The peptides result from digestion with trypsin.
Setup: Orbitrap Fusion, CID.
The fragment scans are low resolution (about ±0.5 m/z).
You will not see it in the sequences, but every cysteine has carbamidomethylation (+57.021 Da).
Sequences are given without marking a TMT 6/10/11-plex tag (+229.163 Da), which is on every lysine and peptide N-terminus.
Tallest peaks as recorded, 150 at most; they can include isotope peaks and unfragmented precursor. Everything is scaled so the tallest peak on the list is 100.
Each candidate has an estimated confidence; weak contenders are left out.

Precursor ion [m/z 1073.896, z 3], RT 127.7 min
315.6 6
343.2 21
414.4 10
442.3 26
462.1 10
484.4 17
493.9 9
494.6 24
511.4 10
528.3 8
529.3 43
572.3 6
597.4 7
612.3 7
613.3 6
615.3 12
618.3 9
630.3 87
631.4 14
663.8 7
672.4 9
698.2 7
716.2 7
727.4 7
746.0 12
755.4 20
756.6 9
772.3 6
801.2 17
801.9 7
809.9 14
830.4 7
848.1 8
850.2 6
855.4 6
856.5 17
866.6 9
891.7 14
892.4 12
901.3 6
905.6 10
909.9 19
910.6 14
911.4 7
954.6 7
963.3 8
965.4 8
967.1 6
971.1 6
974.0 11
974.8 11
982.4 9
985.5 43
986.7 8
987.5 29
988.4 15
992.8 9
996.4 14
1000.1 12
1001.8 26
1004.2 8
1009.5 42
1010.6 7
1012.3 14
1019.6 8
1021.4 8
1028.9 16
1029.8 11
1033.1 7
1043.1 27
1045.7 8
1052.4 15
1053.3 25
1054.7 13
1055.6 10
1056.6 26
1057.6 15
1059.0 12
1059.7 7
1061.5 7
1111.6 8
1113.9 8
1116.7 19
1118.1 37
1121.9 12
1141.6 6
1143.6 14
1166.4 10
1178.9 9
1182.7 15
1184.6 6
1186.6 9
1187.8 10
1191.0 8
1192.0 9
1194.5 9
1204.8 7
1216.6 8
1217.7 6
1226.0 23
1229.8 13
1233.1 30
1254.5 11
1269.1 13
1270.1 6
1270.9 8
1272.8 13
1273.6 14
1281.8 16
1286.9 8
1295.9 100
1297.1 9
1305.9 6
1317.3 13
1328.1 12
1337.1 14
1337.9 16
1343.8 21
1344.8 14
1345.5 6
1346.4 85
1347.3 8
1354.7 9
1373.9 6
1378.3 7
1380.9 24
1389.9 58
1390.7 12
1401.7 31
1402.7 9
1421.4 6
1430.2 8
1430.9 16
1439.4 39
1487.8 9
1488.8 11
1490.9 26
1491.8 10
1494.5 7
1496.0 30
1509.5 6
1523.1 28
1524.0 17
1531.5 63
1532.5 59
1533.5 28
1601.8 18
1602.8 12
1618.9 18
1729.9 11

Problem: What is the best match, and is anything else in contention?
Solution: LVSPETEASEESLQFNLEKPATGER
Conf.: 0.99

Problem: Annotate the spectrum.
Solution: 315.6 y6(2+), 343.2 b1, 414.4 a2, 442.3 b2, 462.1 y4, 529.3 b3, 612.3 y6-H2O, 615.3 y9(2+), 630.3 y6, 631.4 y6 13C, 672.4 y10(2+), 727.4 a5, 746.0 y11(2+) or y18(3+), 755.4 b5, 809.9 y12(2+), 856.5 b6, 866.6 y13(2+), 909.9 y14(2+), 974.8 y15(2+), 985.5 b7, 987.5 y7, 988.4 y7 13C, 1056.6 b8, 1057.6 b8 13C, 1116.7 y8, 1118.1 y18(2+), 1143.6 b9, 1182.7 y19(2+), 1229.8 y9, 1233.1 y20(2+), 1295.9 b19(2+), 1343.8 y10, 1344.8 y10 13C, 1346.4 y22(2+), 1389.9 y23(2+), 1401.7 b11, 1402.7 b11 13C, 1421.4 b22-H2O(2+), 1439.4 y24(2+), 1488.8 b12, 1490.9 y11, 1491.8 y11 13C, 1601.8 b13, 1602.8 b13 13C, 1618.9 y12, 1729.9 b14

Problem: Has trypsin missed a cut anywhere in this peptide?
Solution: Missed cleavages: none.